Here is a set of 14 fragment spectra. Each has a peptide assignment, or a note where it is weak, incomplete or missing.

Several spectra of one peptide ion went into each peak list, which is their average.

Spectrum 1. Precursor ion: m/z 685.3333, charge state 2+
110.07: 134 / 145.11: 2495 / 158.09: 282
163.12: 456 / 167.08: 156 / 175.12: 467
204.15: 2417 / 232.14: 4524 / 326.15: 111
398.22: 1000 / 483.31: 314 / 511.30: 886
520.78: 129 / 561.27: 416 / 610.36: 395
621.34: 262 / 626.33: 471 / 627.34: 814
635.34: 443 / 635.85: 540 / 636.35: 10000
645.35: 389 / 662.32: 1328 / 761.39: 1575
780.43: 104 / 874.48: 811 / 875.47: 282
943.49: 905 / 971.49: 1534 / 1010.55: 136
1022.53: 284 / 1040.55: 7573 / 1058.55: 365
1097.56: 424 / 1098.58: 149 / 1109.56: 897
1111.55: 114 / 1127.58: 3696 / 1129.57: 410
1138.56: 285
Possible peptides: {"[+144.1021]-SPS[+79.9663]IVTSNQGR": "95%"}
Bonds covered: 6 of 10
Species: Mus musculus
Matched peaks: 145.11 -> tag ion, 158.09 -> y1-NH3, 175.12 -> y1, 204.15 -> a1, 232.14 -> b1, 398.22 -> b3-H3PO4, 511.30 -> b4-H3PO4, 520.78 -> y10-H3PO4²⁺, 561.27 -> y5, 610.36 -> b5-H3PO4, 636.35 -> prec-H3PO4²⁺, 662.32 -> y6, 761.39 -> y7, 874.48 -> y8, 875.47 -> y8+i, 943.49 -> y9-H3PO4, 1040.55 -> b9-H3PO4, 1097.56 -> b10-H3PO4, 1098.58 -> b10-H3PO4+i

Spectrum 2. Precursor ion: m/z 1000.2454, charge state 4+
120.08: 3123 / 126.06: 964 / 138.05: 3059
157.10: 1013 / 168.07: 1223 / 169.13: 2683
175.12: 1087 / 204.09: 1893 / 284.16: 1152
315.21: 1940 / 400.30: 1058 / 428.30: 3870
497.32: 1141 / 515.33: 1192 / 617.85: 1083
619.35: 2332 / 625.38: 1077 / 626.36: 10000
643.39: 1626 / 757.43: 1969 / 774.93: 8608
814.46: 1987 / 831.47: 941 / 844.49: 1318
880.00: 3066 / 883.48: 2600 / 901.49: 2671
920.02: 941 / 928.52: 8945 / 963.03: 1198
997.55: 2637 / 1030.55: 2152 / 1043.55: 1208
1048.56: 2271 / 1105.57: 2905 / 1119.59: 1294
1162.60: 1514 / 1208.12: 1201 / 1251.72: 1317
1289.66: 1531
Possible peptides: {"[+144.1021]-GLLSQNGSFGPSPVSGGEC[+57.0215]S[+79.9663]PPLPAEPPGRPLSATLSR": "95%"}
Bonds covered: 17 of 37
Species: Mus musculus
Matched peaks: 120.08 -> imm F, 175.12 -> y1, 284.16 -> int(SPV), 315.21 -> b2, 400.30 -> a3, 428.30 -> b3, 497.32 -> b4-H2O, 515.33 -> b4, 617.85 -> y12-NH3²⁺, 619.35 -> y18³⁺, 625.38 -> b5-H2O, 626.36 -> y12²⁺, 643.39 -> b5, 757.43 -> b6, 774.93 -> y15²⁺, 814.46 -> b7, 831.47 -> y16²⁺, 844.49 -> y8, 880.00 -> y17²⁺, 883.48 -> b8-H2O, 901.49 -> b8, 920.02 -> y18-NH3²⁺, 928.52 -> y18²⁺, 963.03 -> y19-H3PO4²⁺, 1030.55 -> b9-H2O, 1048.56 -> b9, 1105.57 -> b10, 1208.12 -> y24-H3PO4²⁺, 1251.72 -> y12, 1289.66 -> b12

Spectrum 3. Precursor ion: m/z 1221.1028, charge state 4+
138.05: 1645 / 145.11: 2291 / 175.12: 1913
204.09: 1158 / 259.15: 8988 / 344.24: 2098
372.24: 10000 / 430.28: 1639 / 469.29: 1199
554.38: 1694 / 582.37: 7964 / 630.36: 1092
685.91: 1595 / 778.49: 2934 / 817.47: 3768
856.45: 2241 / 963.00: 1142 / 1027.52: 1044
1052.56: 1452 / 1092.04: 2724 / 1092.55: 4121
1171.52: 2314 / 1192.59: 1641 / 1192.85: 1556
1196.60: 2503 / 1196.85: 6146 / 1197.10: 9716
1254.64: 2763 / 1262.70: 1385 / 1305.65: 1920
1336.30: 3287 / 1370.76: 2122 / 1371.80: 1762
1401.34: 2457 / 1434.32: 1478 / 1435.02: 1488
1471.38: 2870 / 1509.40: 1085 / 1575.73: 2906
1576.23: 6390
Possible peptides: {"[+144.1021]-NLPLPVPNRPQPPS[+79.9663]PGEEETPLDEEWYVSYITRPEAEAALR": "80%", "[+144.1021]-NLPLPVPNRPQPPSPGEEET[+79.9663]PLDEEWYVSYITRPEAEAALR": "5%"}
Species: Mus musculus
Matched peaks under the best match: 145.11 -> tag ion, 175.12 -> y1, 259.15 -> b1, 344.24 -> a2, 372.24 -> b2, 430.28 -> y4, 469.29 -> b3, 554.38 -> a4, 582.37 -> b4, 630.36 -> y6, 685.91 -> b11²⁺, 778.49 -> b6, 817.47 -> b14-H3PO4²⁺, 856.45 -> y8, 963.00 -> y16²⁺, 1027.52 -> y17²⁺, 1092.04 -> y18²⁺, 1092.55 -> y18²⁺+i, 1196.60 -> prec-H3PO4⁴⁺, 1196.85 -> prec-H3PO4⁴⁺+i, 1197.10 -> y20-H2O²⁺, 1254.64 -> y21²⁺, 1336.30 -> y34³⁺

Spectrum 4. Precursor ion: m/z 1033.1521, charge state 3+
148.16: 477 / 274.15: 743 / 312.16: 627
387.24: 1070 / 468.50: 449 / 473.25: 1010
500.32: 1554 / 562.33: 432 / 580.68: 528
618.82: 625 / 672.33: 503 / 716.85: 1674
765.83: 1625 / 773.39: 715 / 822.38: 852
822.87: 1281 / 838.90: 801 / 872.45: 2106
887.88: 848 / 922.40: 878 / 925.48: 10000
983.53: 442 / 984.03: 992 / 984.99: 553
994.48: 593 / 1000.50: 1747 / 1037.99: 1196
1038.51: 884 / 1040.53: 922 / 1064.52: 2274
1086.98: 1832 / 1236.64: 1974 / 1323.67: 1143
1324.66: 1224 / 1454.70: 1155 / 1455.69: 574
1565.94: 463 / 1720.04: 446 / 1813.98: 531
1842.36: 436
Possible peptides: {"[+144.1021]-ELLTSDS[+79.9663]PPHNDIMSPVDPGVAQPNSR": "70%", "[+144.1021]-ELLTS[+79.9663]DSPPHNDIMSPVDPGVAQPNSR": "15%", "none of these": "15%"}
Species: Mus musculus
Matched peaks under the best match: 274.15 -> b1, 312.16 -> int(PVD), 387.24 -> b2, 473.25 -> y4, 500.32 -> b3, 618.82 -> y12²⁺, 672.33 -> y6, 716.85 -> b12-H3PO4²⁺, 765.83 -> b12²⁺, 773.39 -> b13-H3PO4²⁺, 822.38 -> b13²⁺, 822.87 -> b13²⁺+i, 838.90 -> b14-H3PO4²⁺, 872.45 -> b7-H3PO4, 887.88 -> b14²⁺, 922.40 -> b15-H2O²⁺, 925.48 -> y9, 1000.50 -> prec-H3PO4³⁺, 1037.99 -> b18-H3PO4²⁺, 1038.51 -> b18-H3PO4²⁺+i, 1040.53 -> y10, 1064.52 -> y20²⁺, 1086.98 -> b18²⁺, 1236.64 -> y12, 1323.67 -> y13, 1324.66 -> y13+i, 1454.70 -> y14, 1455.69 -> y14+i

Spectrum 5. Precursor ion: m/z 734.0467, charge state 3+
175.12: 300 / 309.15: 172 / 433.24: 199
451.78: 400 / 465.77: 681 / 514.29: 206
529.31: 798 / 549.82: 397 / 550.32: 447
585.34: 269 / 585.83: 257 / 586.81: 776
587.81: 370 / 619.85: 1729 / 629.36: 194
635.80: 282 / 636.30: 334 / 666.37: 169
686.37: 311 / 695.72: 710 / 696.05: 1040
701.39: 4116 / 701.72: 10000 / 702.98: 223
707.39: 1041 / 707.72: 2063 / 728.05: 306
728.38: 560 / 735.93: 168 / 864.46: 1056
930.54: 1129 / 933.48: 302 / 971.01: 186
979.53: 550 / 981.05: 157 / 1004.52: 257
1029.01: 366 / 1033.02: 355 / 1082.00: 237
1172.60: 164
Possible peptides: {"[+144.1021]-PIRPGQHPAAS[+79.9663]PTHPGTVR": "90%"}
Bonds covered: 8 of 18
Species: Mus musculus
Matched peaks: 175.12 -> y1, 465.77 -> b7²⁺, 514.29 -> b8²⁺, 529.31 -> y5, 549.82 -> b9²⁺, 550.32 -> b9²⁺+i, 585.34 -> b10²⁺, 586.81 -> y12-H3PO4²⁺, 619.85 -> b11-H3PO4²⁺, 635.80 -> y12²⁺, 636.30 -> y12²⁺+i, 666.37 -> y6, 701.39 -> prec-H3PO4³⁺, 701.72 -> prec-H3PO4³⁺+i, 728.05 -> prec-H2O³⁺, 728.38 -> prec-NH3³⁺, 864.46 -> y8, 930.54 -> b7, 933.48 -> y9-H3PO4, 1004.52 -> y10-H3PO4, 1172.60 -> y12-H3PO4

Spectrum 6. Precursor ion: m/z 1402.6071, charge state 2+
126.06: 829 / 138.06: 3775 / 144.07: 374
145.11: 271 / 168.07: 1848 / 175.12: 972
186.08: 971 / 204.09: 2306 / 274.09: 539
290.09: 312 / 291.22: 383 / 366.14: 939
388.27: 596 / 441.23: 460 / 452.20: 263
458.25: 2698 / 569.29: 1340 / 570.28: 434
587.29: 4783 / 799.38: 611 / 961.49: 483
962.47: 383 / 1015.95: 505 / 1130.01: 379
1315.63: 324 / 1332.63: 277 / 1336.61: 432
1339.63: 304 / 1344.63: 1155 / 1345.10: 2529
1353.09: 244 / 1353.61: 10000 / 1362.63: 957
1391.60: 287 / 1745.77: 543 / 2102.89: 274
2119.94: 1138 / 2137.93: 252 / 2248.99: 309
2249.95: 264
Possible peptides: {"[+144.1021]-SFS[+79.9663]VEREPQENNSNYPDEPWR": "50%", "[+144.1021]-S[+79.9663]FSVEREPQENNSNYPDEPWR": "50%"}
Species: Mus musculus
Matched peaks under the best match: 145.11 -> tag ion, 175.12 -> y1, 441.23 -> y3-NH3, 458.25 -> y3, 569.29 -> y4-H2O, 570.28 -> y4-H2O+i, 587.29 -> y4, 799.38 -> y6, 961.49 -> b7-H3PO4, 1015.95 -> y16²⁺, 1130.01 -> y18²⁺, 1315.63 -> b10-H3PO4, 1391.60 -> y11, 1745.77 -> y14, 2102.89 -> b16, 2119.94 -> b17-H3PO4, 2248.99 -> b18-H3PO4

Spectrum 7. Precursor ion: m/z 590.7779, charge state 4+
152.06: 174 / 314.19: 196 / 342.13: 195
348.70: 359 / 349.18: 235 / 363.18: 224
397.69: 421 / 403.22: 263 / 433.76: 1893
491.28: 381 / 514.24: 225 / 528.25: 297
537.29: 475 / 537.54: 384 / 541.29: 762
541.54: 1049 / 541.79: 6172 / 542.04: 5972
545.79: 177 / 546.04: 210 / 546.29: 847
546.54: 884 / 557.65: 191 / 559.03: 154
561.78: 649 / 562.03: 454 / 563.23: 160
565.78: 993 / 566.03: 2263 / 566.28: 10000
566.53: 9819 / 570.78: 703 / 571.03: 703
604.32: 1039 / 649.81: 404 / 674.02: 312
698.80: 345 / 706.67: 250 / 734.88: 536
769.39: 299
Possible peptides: {"[+144.1021]-AS[+79.9663]SRVS[+79.9663]GGFPEDSSK[+144.1021]EK[+144.1021]": "45%", "[+144.1021]-ASS[+79.9663]RVS[+79.9663]GGFPEDSSK[+144.1021]EK[+144.1021]": "45%"}
Species: Mus musculus
Matched peaks under the best match: 314.19 -> b5-H3PO4²⁺, 342.13 -> int(PED), 363.18 -> b5²⁺, 397.69 -> b6-H3PO4²⁺, 403.22 -> y8³⁺, 433.76 -> y5²⁺, 491.28 -> y6²⁺, 528.25 -> b9-H3PO4²⁺, 566.28 -> prec-H3PO4⁴⁺, 566.53 -> prec-H3PO4⁴⁺+i, 604.32 -> y8²⁺, 698.80 -> b12-H3PO4²⁺, 734.88 -> y11²⁺, 769.39 -> y12-H3PO4²⁺

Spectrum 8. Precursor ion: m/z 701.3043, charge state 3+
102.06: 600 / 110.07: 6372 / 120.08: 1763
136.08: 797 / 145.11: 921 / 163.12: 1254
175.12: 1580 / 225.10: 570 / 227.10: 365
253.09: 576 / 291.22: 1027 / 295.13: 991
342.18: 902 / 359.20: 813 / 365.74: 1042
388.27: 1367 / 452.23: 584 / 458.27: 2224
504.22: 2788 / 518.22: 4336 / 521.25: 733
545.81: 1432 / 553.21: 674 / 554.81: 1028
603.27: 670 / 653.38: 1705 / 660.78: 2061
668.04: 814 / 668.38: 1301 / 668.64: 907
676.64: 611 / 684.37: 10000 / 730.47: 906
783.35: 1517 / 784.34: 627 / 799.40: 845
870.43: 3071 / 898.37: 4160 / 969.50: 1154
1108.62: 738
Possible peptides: {"[+144.1021]-GSYS[+79.9663]FDDHVADPEVPSR": "95%", "[+144.1021]-GS[+79.9663]YSFDDHVADPEVPSR": "5%"}
Bonds covered: 8 of 16
Species: Mus musculus
Matched peaks under the best match: 102.06 -> imm E, 110.07 -> imm H, 120.08 -> imm F, 136.08 -> imm Y, 145.11 -> tag ion, 175.12 -> y1, 225.10 -> int(DH-CO), 227.10 -> int(PE), 253.09 -> int(DH), 342.18 -> y3-NH3, 359.20 -> y3, 452.23 -> b3, 458.27 -> y4, 518.22 -> b8-H3PO4²⁺, 521.25 -> b4-H3PO4, 603.27 -> b10-H3PO4²⁺, 660.78 -> b11-H3PO4²⁺, 668.64 -> prec-H3PO4³⁺, 684.37 -> y6, 783.35 -> b6-H3PO4, 784.34 -> b6-H3PO4+i, 799.40 -> y7, 870.43 -> y8, 898.37 -> b7-H3PO4, 969.50 -> y9

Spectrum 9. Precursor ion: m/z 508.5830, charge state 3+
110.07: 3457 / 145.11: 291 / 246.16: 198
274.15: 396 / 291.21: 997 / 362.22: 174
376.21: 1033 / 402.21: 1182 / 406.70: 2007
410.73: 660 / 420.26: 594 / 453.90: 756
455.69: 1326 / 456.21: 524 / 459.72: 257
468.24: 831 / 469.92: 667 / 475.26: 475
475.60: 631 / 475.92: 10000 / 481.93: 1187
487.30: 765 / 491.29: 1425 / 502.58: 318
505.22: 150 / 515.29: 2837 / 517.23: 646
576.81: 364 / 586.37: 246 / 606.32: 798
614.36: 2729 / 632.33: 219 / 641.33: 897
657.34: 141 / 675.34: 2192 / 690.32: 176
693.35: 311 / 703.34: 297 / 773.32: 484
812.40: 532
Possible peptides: {"[+144.1021]-EAGIVHS[+79.9663]DAEK[+144.1021]": "99%"}
Bonds covered: 9 of 10
Species: Mus musculus
Matched peaks: 110.07 -> imm H, 145.11 -> tag ion, 274.15 -> b1, 291.21 -> y1, 376.21 -> b6²⁺, 402.21 -> b3, 406.70 -> y6-H3PO4²⁺, 410.73 -> b7-H3PO4²⁺, 420.26 -> y2, 455.69 -> y6²⁺, 459.72 -> b7²⁺, 468.24 -> b8-H3PO4²⁺, 475.92 -> prec-H3PO4³⁺, 487.30 -> a4, 491.29 -> y3, 502.58 -> prec-H2O³⁺, 505.22 -> y7²⁺, 515.29 -> b4, 517.23 -> b8²⁺, 576.81 -> y10-H3PO4²⁺, 586.37 -> a5, 606.32 -> y4, 614.36 -> b5, 675.34 -> y5-H3PO4, 773.32 -> y5, 812.40 -> y6-H3PO4

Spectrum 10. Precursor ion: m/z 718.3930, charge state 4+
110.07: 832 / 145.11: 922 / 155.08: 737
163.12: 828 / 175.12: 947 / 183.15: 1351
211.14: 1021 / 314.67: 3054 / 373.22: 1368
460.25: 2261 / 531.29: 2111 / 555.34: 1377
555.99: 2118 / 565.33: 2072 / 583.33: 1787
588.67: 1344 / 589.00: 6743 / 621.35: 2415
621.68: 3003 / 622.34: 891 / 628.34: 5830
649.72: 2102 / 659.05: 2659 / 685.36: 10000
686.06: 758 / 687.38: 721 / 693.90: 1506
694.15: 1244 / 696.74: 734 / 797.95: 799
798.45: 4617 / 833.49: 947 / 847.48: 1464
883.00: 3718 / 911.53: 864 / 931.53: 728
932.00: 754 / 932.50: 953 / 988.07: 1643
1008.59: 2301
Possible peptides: {"[+144.1021]-LSTHPS[+79.9663]K[+144.1021]DK[+144.1021]EGVAPLLGPASPTR": "80%", "[+144.1021]-LS[+79.9663]THPSK[+144.1021]DK[+144.1021]EGVAPLLGPASPTR": "10%", "[+144.1021]-LST[+79.9663]HPSK[+144.1021]DK[+144.1021]EGVAPLLGPASPTR": "5%"}
Matched peaks under the best match: 110.07 -> imm H, 145.11 -> tag ion, 155.08 -> int(GP), 175.12 -> y1, 183.15 -> int(PL-CO), 211.14 -> int(PL), 314.67 -> y6²⁺, 373.22 -> y3, 460.25 -> y4, 531.29 -> y5, 555.34 -> a4, 565.33 -> b4-H2O, 583.33 -> b4, 628.34 -> y6, 685.36 -> y7, 693.90 -> prec-H3PO4⁴⁺, 694.15 -> prec-H3PO4⁴⁺+i, 797.95 -> b11-H3PO4²⁺, 798.45 -> y8, 847.48 -> b12-H3PO4²⁺, 883.00 -> b13-H3PO4²⁺, 911.53 -> y9, 931.53 -> b14-H3PO4²⁺, 932.00 -> b13²⁺, 932.50 -> b13²⁺+i, 988.07 -> b15-H3PO4²⁺, 1008.59 -> y10

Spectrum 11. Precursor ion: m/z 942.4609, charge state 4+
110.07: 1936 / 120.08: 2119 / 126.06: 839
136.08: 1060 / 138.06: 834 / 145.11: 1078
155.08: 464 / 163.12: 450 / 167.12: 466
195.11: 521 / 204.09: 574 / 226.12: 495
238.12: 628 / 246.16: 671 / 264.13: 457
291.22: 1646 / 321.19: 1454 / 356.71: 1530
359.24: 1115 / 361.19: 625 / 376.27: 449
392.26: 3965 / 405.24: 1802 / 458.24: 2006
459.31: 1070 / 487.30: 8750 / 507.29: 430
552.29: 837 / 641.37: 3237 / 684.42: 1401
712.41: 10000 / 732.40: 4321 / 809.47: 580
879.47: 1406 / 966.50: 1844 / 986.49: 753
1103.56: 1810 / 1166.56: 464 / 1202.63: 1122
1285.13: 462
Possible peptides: {"[+144.1021]-TLQPGAPPPPS[+79.9663]PAFC[+57.0215]FQEFTAVVHSFPQDTK[+144.1021]": "95%"}
Bonds covered: 15 of 30
Species: Mus musculus
Matched peaks: 110.07 -> imm H, 120.08 -> imm F, 145.11 -> tag ion, 155.08 -> int(PG), 167.12 -> int(PP-CO), 195.11 -> int(PP), 226.12 -> int(QP), 246.16 -> b1, 291.22 -> y1, 359.24 -> b2, 392.26 -> y2, 459.31 -> a3, 487.30 -> b3, 507.29 -> y3, 552.29 -> y8²⁺, 641.37 -> b5, 684.42 -> a6, 712.41 -> b6, 732.40 -> y5, 809.47 -> b7, 879.47 -> y6, 966.50 -> y7, 1103.56 -> y8, 1166.56 -> y18²⁺, 1202.63 -> y9

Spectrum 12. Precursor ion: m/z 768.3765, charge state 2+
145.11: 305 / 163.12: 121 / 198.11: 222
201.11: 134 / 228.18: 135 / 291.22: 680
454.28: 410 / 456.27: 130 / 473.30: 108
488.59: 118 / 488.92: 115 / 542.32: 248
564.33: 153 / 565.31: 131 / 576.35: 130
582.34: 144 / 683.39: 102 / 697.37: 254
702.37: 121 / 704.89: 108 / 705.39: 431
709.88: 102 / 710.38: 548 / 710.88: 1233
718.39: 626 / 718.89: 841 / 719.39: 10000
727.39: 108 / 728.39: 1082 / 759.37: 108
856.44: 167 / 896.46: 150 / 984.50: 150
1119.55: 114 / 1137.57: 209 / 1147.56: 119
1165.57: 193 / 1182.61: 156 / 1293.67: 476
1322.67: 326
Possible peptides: {"[+144.1021]-RTAS[+79.9663]NAEQYK[+144.1021]": "98%"}
Bonds covered: 5 of 9
Species: Mus musculus
Matched peaks: 145.11 -> tag ion, 291.22 -> y1, 454.28 -> y2, 456.27 -> b3-NH3, 473.30 -> b3, 542.32 -> b4-H3PO4, 564.33 -> y3-H2O, 565.31 -> y3-NH3, 582.34 -> y3, 719.39 -> prec-H3PO4²⁺, 727.39 -> b6-H3PO4, 759.37 -> prec-H2O²⁺, 856.44 -> b7-H3PO4, 896.46 -> y6, 984.50 -> b8-H3PO4, 1137.57 -> y9-H3PO4, 1147.56 -> b9-H3PO4

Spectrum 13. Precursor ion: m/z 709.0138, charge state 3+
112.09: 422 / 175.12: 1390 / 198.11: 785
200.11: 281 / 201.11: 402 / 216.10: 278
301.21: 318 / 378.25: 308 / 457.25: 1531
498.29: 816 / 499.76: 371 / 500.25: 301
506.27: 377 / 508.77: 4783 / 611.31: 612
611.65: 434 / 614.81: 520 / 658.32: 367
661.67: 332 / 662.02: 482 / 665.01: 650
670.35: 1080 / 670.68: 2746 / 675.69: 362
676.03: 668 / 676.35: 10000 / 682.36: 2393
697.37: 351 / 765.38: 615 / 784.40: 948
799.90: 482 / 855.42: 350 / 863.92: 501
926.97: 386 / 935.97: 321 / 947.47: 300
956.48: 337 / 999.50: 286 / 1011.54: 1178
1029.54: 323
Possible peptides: {"[+144.1021]-RQS[+79.9663]LTSPDSQSTRPANR": "75%", "[+144.1021]-RQSLTS[+79.9663]PDSQSTRPANR": "15%", "[+144.1021]-RQSLT[+79.9663]SPDSQSTRPANR": "10%"}
Matched peaks under the best match: 112.09 -> imm R-NH3, 175.12 -> y1, 216.10 -> int(SQ), 301.21 -> b1, 457.25 -> y4, 498.29 -> b3-H3PO4, 499.76 -> y9-H2O²⁺, 500.25 -> y9-NH3²⁺, 506.27 -> b8-H3PO4²⁺, 508.77 -> y9²⁺, 614.81 -> y11²⁺, 658.32 -> y12²⁺, 676.35 -> prec-H3PO4³⁺, 697.37 -> y6-NH3, 765.38 -> y14²⁺, 784.40 -> y7-NH3, 799.90 -> y15-H3PO4²⁺, 863.92 -> y16-H3PO4²⁺, 926.97 -> b16-H3PO4²⁺, 999.50 -> y9-NH3, 1011.54 -> b8-H3PO4

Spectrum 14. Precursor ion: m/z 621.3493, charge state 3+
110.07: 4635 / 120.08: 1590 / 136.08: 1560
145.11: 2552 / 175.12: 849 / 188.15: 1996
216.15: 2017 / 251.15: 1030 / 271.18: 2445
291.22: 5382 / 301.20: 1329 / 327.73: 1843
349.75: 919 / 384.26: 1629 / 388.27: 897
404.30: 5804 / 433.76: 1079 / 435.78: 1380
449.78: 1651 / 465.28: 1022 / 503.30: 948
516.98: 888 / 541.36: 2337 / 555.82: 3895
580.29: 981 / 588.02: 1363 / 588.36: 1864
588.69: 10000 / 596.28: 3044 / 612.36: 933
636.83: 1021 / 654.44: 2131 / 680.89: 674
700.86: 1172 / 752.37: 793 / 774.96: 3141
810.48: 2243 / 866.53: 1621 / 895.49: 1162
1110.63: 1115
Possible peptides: {"[+144.1021]-APK[+144.1021]IS[+79.9663]MPDLHLK[+144.1021]": "99%"}
Bonds covered: 7 of 11
Matched peaks: 110.07 -> imm H, 145.11 -> tag ion, 188.15 -> a1, 216.15 -> b1, 251.15 -> int(LH), 271.18 -> y3²⁺, 291.22 -> y1, 327.73 -> y4²⁺, 349.75 -> b4²⁺, 384.26 -> b5-H3PO4²⁺, 404.30 -> y2, 433.76 -> y6²⁺, 449.78 -> b6-H3PO4²⁺, 541.36 -> y3, 555.82 -> b8-H3PO4²⁺, 588.69 -> prec-H3PO4³⁺, 612.36 -> b9-H3PO4²⁺, 654.44 -> y4, 680.89 -> b10-H3PO4²⁺, 774.96 -> y11-H3PO4²⁺, 866.53 -> y6, 1110.63 -> b8-H3PO4

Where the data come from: The sample analysed here came from Mus musculus. Fragmented using HCD.